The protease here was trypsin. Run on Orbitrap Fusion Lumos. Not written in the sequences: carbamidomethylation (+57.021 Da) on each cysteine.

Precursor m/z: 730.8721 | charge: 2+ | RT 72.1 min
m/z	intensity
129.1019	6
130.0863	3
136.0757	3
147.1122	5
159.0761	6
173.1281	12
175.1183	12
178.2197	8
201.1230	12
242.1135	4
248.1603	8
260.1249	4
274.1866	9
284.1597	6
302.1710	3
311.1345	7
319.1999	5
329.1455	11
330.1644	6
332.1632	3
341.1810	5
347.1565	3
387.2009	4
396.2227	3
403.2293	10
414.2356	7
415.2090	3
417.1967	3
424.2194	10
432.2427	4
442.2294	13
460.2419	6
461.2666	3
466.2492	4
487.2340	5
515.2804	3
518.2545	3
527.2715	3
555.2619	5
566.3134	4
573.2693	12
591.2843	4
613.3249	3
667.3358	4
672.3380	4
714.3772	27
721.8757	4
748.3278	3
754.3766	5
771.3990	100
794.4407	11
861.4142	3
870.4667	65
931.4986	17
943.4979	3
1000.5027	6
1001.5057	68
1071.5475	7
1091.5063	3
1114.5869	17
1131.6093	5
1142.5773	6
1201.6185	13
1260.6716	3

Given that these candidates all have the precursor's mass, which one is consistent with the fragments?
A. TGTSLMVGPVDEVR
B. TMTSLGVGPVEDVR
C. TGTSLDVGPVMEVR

Choice A (TGTSLMVGPVDEVR). Matched b and y ions: 16 for A, 8 for B and 10 for C.

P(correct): 99%
Peak labels:
771.3990  y7
1001.5057  y9
870.4667  y8
714.3772  y6
1114.5869  y10
442.2294  b5-H2O
1201.6185  y11
175.1183  y1
573.2693  b6-H2O
173.1281  int SL-CO
201.1230  int SL
329.1455  b4-H2O
403.2293  y3
274.1866  y2
159.0761  b2
460.2419  b5
284.1597  int TSL-H2O
754.3766  y7-NH3
242.1135  b3-H2O
260.1249  b3
672.3380  b7-H2O
721.8757  precursor-H2O++
591.2843  b6
432.2427  a5
332.1632  int SLM
518.2545  y4
302.1710  int TSL
347.1565  b4
943.4979  b10